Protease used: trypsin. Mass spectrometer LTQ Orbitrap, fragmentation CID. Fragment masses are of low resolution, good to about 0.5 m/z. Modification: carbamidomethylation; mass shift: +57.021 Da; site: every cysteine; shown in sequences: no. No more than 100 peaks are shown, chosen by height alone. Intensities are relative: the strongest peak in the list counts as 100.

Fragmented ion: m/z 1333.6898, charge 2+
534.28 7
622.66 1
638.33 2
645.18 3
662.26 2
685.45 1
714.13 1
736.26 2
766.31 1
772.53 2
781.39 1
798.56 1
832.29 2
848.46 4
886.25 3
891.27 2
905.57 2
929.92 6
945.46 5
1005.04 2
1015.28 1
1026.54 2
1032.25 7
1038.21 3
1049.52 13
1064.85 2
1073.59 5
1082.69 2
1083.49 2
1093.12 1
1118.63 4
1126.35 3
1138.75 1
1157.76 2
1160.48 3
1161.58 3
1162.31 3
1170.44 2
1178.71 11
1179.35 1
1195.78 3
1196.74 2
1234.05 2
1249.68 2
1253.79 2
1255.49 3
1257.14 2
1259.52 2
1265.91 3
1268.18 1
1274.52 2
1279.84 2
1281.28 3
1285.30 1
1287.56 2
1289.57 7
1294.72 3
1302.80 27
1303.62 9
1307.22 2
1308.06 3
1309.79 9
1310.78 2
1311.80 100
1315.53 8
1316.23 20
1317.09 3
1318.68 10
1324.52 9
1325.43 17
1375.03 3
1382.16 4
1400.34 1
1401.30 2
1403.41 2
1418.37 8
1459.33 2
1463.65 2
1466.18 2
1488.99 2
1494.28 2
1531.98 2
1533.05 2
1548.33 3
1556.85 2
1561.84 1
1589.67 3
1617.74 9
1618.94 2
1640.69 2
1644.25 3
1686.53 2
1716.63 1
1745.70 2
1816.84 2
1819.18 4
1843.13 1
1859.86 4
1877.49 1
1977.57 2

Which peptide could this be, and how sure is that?
TGVSASTWNTIITRESNWQPYVR
Match confidence: 0.90
Other contenders: none

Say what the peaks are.
534.28 -> y4, 662.26 -> y5, 848.46 -> y6, 945.46 -> y7-17, 1032.25 -> y16^2, 1049.52 -> y8, 1118.63 -> b11, 1126.35 -> y18^2, 1160.48 -> y9-18, 1178.71 -> y9, 1315.53 -> b13-17, 1324.52 -> precursor-18^2, 1488.99 -> b14, 1617.74 -> b15, 1859.86 -> y15-17

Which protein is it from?
Extracellular transglycosylase, with LysM peptidoglycan binding domain (lp_3014, F9USE1), residues 141 to 163.

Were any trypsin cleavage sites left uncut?
1, C-terminal to R14.

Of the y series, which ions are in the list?
y4, y5, y6, y8, y9, y16 and y18.

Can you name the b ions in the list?
b11, b14 and b15.